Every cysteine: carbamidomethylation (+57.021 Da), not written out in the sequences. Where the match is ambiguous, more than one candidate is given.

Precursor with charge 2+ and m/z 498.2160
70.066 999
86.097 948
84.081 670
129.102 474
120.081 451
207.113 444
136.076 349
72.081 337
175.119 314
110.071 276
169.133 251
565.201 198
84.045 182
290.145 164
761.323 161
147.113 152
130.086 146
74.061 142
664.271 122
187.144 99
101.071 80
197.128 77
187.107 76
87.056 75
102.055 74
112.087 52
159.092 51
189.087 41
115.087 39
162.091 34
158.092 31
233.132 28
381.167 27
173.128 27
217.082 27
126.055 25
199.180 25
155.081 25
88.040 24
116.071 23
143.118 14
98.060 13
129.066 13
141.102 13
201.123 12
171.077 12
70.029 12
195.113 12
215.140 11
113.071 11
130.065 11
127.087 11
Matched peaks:
mz,ion
175.119,y1+ +R
290.145,y2+ +D
565.201,y4+ +CD
664.271,y5+ +V
761.323,y6+ +P
381.167,y6++
158.092,y1-NH3+
207.113,a2+
169.133,internal PV-CO
197.128,internal PV
70.066,P immonium
72.081,V immonium
88.040,D immonium
112.087,R-NH3 immonium
120.081,F immonium
Match: SFPVCDDR [95%]
Molecular formula: C41H62N12O15S
Explained intensity: 46%
Neutral mass: 994.417 Da
Order not fixed by the main ion series: S1-F2, C5-D6

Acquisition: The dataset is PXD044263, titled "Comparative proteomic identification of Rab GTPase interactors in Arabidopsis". Species: Arabidopsis thaliana. Recorded for this sample: strain: Col-0; material: roots; treatment: naphthyl acetic acid; dose: 5 µM; time: 3 days after treatment (17 days growth); medium: 0.3x Murashige and Skoog, 1% sucrose, liquid; extract: anti-GFP co-immunoprecipitation of crosslinked microsomes. The digest was prepared with trypsin. Note that the instrument was Q Exactive.